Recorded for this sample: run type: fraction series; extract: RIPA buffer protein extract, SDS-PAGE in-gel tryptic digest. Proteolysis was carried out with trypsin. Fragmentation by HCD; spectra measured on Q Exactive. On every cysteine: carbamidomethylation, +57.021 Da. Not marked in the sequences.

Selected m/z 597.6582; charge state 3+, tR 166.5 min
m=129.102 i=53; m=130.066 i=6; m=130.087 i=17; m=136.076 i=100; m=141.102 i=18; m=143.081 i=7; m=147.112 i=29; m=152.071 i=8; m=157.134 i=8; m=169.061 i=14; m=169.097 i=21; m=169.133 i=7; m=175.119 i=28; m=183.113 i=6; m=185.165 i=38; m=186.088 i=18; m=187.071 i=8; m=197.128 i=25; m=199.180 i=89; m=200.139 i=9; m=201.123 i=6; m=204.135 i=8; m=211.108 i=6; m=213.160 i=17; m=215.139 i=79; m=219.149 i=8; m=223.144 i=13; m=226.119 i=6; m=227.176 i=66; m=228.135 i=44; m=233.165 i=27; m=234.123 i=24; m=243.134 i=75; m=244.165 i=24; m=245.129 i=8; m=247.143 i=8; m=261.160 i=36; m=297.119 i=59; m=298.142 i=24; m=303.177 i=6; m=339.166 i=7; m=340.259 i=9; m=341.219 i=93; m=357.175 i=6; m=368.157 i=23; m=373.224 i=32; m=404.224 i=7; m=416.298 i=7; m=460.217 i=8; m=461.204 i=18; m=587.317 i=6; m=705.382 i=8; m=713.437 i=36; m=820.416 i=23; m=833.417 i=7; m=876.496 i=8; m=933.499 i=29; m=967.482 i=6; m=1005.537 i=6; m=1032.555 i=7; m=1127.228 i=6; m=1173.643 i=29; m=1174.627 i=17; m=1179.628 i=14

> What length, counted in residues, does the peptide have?
Peptide length = 16 residues.

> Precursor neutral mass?
(m/z − 1.00728) × 3 = 1789.953 Da.

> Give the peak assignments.
m/z 175.119: y1+ +R
m/z 416.298: y3+ +KL
m/z 705.382: y6+ +SSD
m/z 820.416: y7+ +D
m/z 933.499: y8+ +I
m/z 1179.628: y10+ +FV
m/z 187.071: b2+ +EG
m/z 200.139: y3-NH3++
m/z 169.061: b2-H2O+
m/z 297.119: b3-H2O+
m/z 368.157: b4-H2O+

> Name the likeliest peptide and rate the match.
  EGQAIIFVIDSSDKLR (confidence 0.99)

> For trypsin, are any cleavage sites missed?
The peptide has 1, after K14.

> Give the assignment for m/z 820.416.
That's y7+ at m/z 820.416, in other words the last 7 residues (DSSDKLR), charge 1+.

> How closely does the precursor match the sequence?
The theoretical m/z is 597.6597, which gives an error of -2.6 ppm.

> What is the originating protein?
ADP-ribosylation factor-like protein 6 (ARL6, H0ZTF1), residues 86 to 101.